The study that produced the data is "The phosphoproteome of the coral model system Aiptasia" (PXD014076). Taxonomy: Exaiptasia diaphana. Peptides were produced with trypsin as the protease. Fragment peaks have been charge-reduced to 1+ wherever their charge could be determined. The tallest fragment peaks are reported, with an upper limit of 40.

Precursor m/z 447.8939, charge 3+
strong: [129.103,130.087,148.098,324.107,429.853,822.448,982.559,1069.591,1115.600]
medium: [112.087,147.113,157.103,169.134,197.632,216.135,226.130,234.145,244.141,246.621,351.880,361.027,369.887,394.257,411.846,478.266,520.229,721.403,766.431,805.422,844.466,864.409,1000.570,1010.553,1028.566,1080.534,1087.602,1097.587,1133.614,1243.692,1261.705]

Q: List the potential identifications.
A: RS(+79.97)PVTSRPFSK (high)

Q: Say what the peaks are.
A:
| m/z | ion |
|---|---|
| 112.087 | R-NH3 immonium |
| 129.103 | y1-H2O |
| 130.087 | y1-NH3 |
| 147.113 | y1 |
| 216.135 | y2-H2O |
| 226.130 | b2-H3PO4 |
| 234.145 | y2 |
| 324.107 | b2 |
| 478.266 | y4 |
| 520.229 | b4 |
| 721.403 | y6 |
| 766.431 | b7-H3PO4 |
| 805.422 | y7-NH3 |
| 822.448 | y7 |
| 864.409 | b7 |
| 1010.553 | b9-H3PO4 |
| 1097.587 | b10-H3PO4 |

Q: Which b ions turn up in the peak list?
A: b2, b4 and b7.

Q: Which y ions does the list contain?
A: y1, y2, y4, y6 and y7.